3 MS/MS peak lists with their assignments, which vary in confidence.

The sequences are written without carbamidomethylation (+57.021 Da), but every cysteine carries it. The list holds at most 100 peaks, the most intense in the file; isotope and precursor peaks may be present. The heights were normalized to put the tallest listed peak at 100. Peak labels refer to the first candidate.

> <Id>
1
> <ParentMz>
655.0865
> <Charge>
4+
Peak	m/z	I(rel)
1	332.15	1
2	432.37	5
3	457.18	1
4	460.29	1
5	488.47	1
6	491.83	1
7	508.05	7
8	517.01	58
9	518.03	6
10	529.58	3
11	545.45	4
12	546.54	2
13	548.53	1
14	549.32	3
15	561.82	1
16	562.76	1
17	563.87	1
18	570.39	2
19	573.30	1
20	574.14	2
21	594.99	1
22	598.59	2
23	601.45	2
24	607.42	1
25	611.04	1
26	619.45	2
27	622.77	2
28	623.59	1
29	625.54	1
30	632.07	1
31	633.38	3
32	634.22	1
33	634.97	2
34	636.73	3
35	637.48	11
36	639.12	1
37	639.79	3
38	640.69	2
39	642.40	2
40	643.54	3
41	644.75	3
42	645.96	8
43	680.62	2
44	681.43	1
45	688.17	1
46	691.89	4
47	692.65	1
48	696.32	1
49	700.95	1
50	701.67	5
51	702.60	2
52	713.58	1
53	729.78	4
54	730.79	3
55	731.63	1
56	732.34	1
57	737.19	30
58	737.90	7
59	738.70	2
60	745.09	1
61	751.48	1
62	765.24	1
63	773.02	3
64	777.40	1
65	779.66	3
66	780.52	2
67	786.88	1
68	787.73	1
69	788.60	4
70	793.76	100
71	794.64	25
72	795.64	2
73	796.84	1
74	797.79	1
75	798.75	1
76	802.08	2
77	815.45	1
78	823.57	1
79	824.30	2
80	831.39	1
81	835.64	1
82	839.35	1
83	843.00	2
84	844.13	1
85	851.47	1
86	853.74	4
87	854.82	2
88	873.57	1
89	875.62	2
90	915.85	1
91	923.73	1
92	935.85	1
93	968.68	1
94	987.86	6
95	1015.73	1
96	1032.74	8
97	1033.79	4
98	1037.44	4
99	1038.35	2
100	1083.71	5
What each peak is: y3 = 432.37, y4 = 545.45, y6 = 701.67, y7 = 788.60, y9 = 1032.74, y9(2+) = 517.01, b12(2+) = 680.62, b13(2+) = 737.19, b14(2+) = 793.76, b18(2+) = 987.86, y4 isotope = 546.54, y6 isotope = 702.60, y9 isotope = 1033.79
Best match: IHAW(+31.99)VQEHGGDPLIPFSGVLEQR
Match probability: 45%
Could also be: other (55%)

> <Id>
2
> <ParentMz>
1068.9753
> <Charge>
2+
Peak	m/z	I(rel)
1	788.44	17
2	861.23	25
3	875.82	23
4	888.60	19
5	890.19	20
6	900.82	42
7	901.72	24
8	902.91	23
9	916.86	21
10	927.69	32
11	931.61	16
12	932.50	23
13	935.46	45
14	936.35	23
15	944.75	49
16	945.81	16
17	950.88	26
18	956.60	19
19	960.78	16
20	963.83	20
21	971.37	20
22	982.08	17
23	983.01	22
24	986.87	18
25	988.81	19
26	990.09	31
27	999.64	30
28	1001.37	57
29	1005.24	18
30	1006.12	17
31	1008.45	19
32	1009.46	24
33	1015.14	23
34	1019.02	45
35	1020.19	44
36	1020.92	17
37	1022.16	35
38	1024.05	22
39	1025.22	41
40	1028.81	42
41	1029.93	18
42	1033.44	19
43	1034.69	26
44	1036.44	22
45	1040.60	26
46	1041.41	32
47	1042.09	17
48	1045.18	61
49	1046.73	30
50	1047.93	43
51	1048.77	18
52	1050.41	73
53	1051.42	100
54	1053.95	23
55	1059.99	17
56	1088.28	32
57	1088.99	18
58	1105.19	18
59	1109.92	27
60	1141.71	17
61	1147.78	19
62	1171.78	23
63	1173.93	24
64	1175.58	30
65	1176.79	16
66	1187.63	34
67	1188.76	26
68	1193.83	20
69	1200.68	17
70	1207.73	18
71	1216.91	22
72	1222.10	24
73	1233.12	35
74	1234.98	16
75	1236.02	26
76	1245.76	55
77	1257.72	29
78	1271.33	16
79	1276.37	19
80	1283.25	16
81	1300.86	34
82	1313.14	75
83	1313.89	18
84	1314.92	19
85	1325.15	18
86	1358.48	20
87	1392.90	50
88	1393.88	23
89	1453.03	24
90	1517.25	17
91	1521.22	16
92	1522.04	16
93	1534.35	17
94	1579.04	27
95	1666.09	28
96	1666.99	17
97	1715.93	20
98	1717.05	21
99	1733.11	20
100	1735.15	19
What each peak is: y9 = 944.75, y12 = 1245.76, y13 = 1392.90, y14 = 1522.04, y15 = 1579.04, y16 = 1666.09, b12 = 1193.83, b10-18 = 931.61, b11-18 = 1046.73, y9 isotope = 945.81, y13 isotope = 1393.88, y16 isotope = 1666.99
Best match: GSDVISGEFGN(+0.98)EGSGAQSYFK
Match probability: 40%
Could also be: other (60%)

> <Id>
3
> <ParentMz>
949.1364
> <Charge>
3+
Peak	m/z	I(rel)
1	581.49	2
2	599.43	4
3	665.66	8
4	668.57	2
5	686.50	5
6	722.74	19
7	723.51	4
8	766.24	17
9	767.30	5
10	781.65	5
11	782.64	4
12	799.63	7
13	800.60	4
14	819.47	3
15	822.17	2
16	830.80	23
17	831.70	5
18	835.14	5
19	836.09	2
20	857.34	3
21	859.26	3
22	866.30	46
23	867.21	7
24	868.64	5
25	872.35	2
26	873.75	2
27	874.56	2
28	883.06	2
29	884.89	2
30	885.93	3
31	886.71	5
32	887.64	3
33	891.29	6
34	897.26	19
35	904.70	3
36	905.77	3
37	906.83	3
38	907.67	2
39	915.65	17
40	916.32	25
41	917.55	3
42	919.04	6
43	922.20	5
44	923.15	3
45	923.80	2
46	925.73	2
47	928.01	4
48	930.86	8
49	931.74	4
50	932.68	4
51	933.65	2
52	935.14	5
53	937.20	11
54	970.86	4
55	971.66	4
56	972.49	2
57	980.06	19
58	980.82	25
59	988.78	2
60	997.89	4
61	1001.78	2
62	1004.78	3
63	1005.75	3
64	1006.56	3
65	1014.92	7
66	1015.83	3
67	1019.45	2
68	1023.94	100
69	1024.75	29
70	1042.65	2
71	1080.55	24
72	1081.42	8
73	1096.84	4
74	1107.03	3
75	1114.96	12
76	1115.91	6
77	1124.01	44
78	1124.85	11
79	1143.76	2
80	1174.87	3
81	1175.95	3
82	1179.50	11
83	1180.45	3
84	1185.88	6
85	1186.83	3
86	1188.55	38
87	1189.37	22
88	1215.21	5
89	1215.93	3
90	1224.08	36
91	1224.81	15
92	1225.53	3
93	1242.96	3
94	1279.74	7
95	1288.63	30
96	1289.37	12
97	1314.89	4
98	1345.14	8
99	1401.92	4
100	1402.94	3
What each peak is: y12(2+) = 722.74, y13(2+) = 766.24, y14(2+) = 830.80, y15(2+) = 866.30, y16(2+) = 916.32, y17(2+) = 980.82, y18(2+) = 1023.94, y19(2+) = 1080.55, y20(2+) = 1124.01, y21(2+) = 1188.55, y22(2+) = 1224.08, y23(2+) = 1288.63, y24(2+) = 1345.14, y24(3+) = 897.26, b6 = 599.43, y21-18(2+) = 1179.50
Best match: GVIEAESLSEVAESN(+0.98)PIDVQFDRPDK
Match probability: 70%
Could also be: GVIEAESLSEVAESNPIDVQ(+0.98)FDRPDK (20%)
Source protein: Uncharacterized protein (SELMODRAFT_127713, D8QX81)
Species: Selaginella moellendorffii

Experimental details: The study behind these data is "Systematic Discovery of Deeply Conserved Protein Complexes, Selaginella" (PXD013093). The sample was obtained from Selaginella moellendorffii. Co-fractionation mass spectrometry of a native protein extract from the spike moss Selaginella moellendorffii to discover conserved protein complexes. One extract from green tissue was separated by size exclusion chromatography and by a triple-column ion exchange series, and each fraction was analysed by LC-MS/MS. Sample details: run type: fraction series; material: green tissue; extract: native protein extract, size exclusion chromatography; fraction: SEC fraction 30. Protease for the digest: trypsin. Instrument for these spectra: Orbitrap Fusion Lumos. Expect fragment mass errors of up to 0.5 m/z.